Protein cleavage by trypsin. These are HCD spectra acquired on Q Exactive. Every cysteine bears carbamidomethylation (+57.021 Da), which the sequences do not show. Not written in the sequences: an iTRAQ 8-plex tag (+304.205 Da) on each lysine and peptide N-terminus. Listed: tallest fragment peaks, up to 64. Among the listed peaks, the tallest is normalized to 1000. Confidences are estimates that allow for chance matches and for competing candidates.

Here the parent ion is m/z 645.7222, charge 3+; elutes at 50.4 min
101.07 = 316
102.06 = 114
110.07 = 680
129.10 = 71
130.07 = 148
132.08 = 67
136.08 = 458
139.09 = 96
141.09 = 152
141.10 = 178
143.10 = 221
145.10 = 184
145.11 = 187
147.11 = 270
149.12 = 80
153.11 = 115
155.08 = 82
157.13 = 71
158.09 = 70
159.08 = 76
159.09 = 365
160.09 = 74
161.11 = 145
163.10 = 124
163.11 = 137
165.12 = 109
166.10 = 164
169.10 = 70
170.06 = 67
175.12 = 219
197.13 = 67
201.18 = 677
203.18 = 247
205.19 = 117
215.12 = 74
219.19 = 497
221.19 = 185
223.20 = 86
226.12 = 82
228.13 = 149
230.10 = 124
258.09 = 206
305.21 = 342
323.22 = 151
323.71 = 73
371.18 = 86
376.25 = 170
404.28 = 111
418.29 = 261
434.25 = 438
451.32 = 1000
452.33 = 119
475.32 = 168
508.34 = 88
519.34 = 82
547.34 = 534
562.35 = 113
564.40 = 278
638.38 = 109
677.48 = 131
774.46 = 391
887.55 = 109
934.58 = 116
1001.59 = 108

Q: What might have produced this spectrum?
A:
1) EIVQLNPCLIK, probability 0.99

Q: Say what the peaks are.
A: 451.32 is y1 | 547.34 is b2 | 434.25 is b1 | 774.46 is b4 | 305.21 is tag ion | 101.07 is Imm-Q | 564.40 is y2 | 677.48 is y3 | 102.06 is Imm-E | 887.55 is b5 | 1001.59 is b6 | 371.18 is internal PCL | 519.34 is a2